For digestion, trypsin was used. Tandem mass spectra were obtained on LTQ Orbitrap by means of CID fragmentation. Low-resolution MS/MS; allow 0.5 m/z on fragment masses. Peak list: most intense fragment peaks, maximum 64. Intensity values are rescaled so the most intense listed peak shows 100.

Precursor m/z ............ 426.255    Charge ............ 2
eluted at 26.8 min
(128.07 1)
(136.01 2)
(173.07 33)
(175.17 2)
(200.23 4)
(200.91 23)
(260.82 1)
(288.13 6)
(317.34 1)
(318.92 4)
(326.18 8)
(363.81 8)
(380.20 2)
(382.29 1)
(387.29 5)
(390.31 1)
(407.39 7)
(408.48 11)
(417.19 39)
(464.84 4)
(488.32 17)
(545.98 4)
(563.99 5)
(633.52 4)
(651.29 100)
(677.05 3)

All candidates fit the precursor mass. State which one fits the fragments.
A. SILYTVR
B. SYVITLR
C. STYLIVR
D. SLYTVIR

D fits best. Matches (b and y ions) = 6 for A, 5 for B, 5 for C and 12 for D.

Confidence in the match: secure
Explained peaks: y1 175.17, y2 288.13, y3 387.29, y4 488.32, y5 651.29, y5^2 326.18, b2 200.91, b3 363.81, b5 563.99, b5-18 545.98, a2 173.07, precursor-18^2 417.19, imm. Y 136.01